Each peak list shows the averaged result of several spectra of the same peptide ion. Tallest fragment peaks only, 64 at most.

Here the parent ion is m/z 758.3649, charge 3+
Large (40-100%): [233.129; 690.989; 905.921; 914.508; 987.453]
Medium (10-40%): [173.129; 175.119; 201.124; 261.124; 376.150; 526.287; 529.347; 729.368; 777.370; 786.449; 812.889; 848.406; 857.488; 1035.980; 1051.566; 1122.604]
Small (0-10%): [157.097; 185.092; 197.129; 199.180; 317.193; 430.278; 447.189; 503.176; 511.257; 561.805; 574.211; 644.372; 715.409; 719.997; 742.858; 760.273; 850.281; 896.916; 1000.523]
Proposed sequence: LSPYDAACAGCVAHGAAADVLAAR
Posterior probability: 99%
Modified residues: none
Molecular formula: C96H153N29O31S2
Theoretical neutral mass: 2272.0729 Da
Cleavages seen: 12 of 23
Organism: Escherichia coli
Order taken from the database: L1-S2, P3-V12
Peaks accounted for: 173.13 -> a2; 175.12 -> y1; 201.12 -> b2; 317.19 -> y3; 376.15 -> int PYD; 430.28 -> y4; 447.19 -> int PYDA; 526.29 -> y11 2+; 529.35 -> y5; 561.81 -> y12 2+; 644.37 -> y6; 715.41 -> y7; 786.45 -> y8; 857.49 -> y9; 914.51 -> y10; 1051.57 -> y11; 1122.60 -> y12

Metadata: The specimen is from Escherichia coli. Fragment ions were generated by HCD.